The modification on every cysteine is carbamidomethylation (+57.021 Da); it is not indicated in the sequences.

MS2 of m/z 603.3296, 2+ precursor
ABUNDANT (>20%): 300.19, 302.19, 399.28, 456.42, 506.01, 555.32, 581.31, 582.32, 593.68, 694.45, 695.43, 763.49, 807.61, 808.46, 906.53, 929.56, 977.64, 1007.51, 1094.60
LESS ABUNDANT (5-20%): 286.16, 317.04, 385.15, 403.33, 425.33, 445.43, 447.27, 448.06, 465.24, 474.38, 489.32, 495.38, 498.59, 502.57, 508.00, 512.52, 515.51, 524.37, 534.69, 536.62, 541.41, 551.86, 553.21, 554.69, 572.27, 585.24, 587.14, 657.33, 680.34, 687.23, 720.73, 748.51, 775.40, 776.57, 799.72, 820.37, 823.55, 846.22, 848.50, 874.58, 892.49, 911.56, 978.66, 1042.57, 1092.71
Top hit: LDAVLIDYQR [99%]
Monoisotopic mass: 1204.6452 Da | Bonds covered: 6 of 9 | Taxon: Homo sapiens | Precursor neutral mass: 1204.645 Da | Termini: one end was not made by the enzyme
Ion assignments:
- y6, 807.61
- y5, 694.45
- y4, 581.31
- b3, 300.19
- y8, 977.64
- y7, 906.53
- b4, 399.28
- b5, 512.52
- y8 iso1, 978.66
- y8²⁺, 489.32
- y9, 1092.71

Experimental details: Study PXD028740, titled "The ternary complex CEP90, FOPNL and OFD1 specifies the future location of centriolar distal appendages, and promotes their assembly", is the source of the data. Organism: Homo sapiens. Experimental condition: strain: HEK293 Flp-In T-REx; material: centrosome-nucleus complexes; extract: streptavidin pull-down (BioID). Proteolysis: trypsin. Precursors were fragmented using CID; instrument: Orbitrap Fusion. Fragment tolerance: 0.5 m/z.